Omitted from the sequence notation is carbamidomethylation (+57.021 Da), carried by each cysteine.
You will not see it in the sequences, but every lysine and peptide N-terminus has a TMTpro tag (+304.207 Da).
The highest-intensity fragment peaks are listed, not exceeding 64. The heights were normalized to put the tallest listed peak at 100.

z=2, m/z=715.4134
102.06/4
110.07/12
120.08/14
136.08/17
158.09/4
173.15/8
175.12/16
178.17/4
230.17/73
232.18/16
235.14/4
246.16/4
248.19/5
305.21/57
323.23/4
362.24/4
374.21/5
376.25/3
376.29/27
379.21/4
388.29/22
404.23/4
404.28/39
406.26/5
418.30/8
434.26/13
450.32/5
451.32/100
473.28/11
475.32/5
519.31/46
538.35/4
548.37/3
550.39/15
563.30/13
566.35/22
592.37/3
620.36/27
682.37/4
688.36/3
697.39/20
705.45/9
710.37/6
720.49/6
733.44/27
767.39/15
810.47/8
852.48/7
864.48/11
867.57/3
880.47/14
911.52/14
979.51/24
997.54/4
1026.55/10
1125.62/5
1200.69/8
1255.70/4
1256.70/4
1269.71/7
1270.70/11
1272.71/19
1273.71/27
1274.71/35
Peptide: VDTLMDK, probability 0.99
Formula: C50[13C]14H110N10[15N]4O19S; Backbone bonds with an ion: 6 of 6; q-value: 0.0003; Measured neutral mass: 1428.812 Da; Residues the ladder does not order: none
What each peak is:
305.21,tag ion
376.29,a1
404.28,b1
451.32,y1
519.31,b2
566.35,y2
592.37,a3
620.36,b3
697.39,y3
705.45,a4
733.44,b4
810.47,y4
864.48,b5
911.52,y5
979.51,b6
1026.55,y6

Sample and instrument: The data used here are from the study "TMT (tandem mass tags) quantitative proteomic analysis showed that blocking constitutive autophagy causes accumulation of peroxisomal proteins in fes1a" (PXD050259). This one is from Arabidopsis thaliana. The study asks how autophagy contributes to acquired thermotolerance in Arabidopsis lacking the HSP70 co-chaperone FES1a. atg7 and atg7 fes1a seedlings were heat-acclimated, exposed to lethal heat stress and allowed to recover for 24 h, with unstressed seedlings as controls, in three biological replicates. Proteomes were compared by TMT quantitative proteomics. Sample conditions: material: seedlings; medium: MS solid medium. The protease used was trypsin. The peptide ions were fragmented by HCD; the mass spectrometer was Q Exactive HF.